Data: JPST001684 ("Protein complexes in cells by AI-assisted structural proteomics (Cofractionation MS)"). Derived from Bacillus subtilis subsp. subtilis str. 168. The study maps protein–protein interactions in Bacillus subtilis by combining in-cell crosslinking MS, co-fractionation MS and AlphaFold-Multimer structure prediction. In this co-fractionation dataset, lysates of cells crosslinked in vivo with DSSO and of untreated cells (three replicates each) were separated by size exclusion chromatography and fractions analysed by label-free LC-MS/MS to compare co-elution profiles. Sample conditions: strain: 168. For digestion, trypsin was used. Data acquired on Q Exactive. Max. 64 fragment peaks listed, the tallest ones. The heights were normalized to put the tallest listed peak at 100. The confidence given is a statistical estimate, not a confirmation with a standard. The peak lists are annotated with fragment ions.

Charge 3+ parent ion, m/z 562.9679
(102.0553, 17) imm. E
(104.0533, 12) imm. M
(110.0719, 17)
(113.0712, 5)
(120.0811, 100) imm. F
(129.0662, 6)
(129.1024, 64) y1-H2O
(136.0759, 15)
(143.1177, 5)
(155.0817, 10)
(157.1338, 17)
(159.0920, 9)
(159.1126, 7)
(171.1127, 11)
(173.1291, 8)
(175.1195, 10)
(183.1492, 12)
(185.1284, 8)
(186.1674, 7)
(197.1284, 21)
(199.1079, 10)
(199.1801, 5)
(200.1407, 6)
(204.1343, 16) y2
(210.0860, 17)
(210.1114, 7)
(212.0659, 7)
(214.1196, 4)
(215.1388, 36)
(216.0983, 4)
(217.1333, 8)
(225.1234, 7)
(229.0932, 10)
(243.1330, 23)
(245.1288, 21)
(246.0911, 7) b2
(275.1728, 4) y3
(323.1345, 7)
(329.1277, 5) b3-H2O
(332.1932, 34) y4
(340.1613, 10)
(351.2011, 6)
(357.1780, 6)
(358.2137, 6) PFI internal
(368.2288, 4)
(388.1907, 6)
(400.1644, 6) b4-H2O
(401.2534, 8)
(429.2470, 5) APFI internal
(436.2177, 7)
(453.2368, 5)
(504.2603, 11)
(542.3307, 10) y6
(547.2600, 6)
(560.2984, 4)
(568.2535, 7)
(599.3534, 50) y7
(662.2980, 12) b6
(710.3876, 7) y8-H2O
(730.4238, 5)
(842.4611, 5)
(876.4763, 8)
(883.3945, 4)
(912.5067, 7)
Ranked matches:
1. MNTAPFIAIEGPIGAGK 0.99
PTMs: none | Formula: C76H123N19O22S | Precursor error: +0.5 ppm | Backbone bonds with an ion: 7 of 16 | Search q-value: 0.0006 | From protein: Deoxyguanosine kinase (dgk, P37530) | Protein positions: 1-17 | Organism: Bacillus subtilis | Observed mass: 1685.882 Da | Residues the ladder does not order: M1-N2, T3-F6, I7-E10, P12-I13, G16-K17